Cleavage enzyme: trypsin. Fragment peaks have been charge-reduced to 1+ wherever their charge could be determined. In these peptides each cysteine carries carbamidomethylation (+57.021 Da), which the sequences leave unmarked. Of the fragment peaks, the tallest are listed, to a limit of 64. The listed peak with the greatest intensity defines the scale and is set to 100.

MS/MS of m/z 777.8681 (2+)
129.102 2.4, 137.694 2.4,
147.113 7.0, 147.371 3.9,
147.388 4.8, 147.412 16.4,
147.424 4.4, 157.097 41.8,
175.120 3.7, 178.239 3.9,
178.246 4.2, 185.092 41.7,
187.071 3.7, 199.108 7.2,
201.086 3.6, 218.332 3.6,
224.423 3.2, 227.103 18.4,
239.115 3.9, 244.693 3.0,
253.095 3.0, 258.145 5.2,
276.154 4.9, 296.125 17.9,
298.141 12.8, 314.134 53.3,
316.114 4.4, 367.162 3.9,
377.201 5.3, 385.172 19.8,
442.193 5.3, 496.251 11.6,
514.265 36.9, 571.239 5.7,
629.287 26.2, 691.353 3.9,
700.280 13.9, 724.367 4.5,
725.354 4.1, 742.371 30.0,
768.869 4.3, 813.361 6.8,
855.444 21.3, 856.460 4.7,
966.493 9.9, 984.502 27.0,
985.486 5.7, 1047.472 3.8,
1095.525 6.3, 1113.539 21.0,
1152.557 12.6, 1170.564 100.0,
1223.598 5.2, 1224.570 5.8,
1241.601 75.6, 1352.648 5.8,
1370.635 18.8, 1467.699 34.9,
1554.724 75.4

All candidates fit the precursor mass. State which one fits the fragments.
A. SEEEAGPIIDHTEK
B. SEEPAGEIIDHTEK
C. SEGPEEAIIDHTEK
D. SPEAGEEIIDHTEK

It's D: SPEAGEEIIDHTEK.

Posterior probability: 0.99
Fragment assignments:
129.102	y1-H2O
147.113	y1
157.097	a2
185.092	b2
187.071	int GE
199.108	int PE-CO
201.086	int EA
227.103	int PE
239.115	int HT
253.095	int DH
258.145	y2-H2O
276.154	y2
296.125	b3-H2O
298.141	int PEA
314.134	b3
316.114	int GEE
367.162	b4-H2O
377.201	y3
385.172	b4
442.193	b5
496.251	y4-H2O
514.265	y4
571.239	b6
629.287	y5
700.280	b7
724.367	y6-H2O
725.354	y6-NH3
742.371	y6
768.869	prec-H2O(2+)
813.361	b8
855.444	y7
966.493	y8-H2O
984.502	y8
1095.525	y9-H2O
1113.539	y9
1152.557	y10-H2O
1170.564	y10
1223.598	y11-H2O
1224.570	y11-NH3
1241.601	y11
1352.648	y12-H2O
1370.635	y12
1467.699	y13
1554.724	prec